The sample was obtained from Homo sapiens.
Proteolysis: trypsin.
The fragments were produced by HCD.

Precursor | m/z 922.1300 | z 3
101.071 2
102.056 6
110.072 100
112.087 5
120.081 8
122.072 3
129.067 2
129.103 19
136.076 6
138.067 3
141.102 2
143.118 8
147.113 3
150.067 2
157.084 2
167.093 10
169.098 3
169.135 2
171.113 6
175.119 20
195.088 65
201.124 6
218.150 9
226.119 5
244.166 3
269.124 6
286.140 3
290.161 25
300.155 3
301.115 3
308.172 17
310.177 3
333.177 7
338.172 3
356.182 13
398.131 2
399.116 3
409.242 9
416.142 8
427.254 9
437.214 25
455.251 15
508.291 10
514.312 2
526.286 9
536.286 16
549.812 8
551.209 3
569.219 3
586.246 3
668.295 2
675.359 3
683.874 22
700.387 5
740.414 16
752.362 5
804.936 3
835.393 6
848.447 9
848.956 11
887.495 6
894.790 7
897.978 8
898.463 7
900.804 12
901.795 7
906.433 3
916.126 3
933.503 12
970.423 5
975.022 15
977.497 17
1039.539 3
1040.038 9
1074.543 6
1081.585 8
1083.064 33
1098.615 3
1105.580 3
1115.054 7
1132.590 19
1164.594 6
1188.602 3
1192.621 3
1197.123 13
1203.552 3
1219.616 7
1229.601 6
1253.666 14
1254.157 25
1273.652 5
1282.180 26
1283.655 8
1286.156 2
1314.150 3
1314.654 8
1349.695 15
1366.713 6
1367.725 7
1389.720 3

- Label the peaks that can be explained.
  175.12 is y1 +R | 1098.62 is y9 | 549.81 is y9++ | 683.87 is y12++ +PGN | 740.41 is y13++ +L | 804.94 is y14++ +E | 848.45 is y15++ +S | 897.98 is y16++ +V | 933.50 is y17++ +A | 1115.05 is y20++ +SEM(ox) | 1164.59 is y21++ +V | 1314.15 is y24++ +GLE | 195.09 is b2 +HG | 308.17 is b3 +L | 437.21 is b4 +E | 536.29 is b5 +V | 752.36 is b7 +SE | 970.42 is b9 +M(ox)A | 514.31 is y4-NH3 | 700.39 is y5-NH3 | 1081.59 is y9-NH3 | 1349.70 is y12-NH3 | 675.36 is y12-NH3++ | 1083.06 is y20-CH4SO++ | 1132.59 is y21-CH4SO++ | 290.16 is b3-H2O | 835.39 is b8-CH4SO | 906.43 is b9-CH4SO | 167.09 is a2 | 508.29 is a5 | 900.80 is precursor-CH4SO+++ | 916.13 is precursor-H2O+++ | 143.12 is int GL-CO | 171.11 is int GL | 201.12 is int TV | 269.12 is int PGN | 300.16 is int GLE | 102.06 is immonium E | 110.07 is immonium H | 112.09 is immonium R-NH3 | 848.96 is y15++ M+1 | 1314.65 is y24++ M+1

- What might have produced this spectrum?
  HGLEVSEM(ox)AVSELPGNPNAVWTVRR
How sure: 0.99

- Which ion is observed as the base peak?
  The peak at m/z 110.072 comes from immonium H, that is, the immonium ion of histidine.

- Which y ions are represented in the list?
  y1, y9, y12, y13, y14, y15, y16, y17, y20, y21 and y24.

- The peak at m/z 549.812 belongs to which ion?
  That peak, m/z 549.812, is y9++: the last 9 residues (PNAVWTVRR), charge 2+.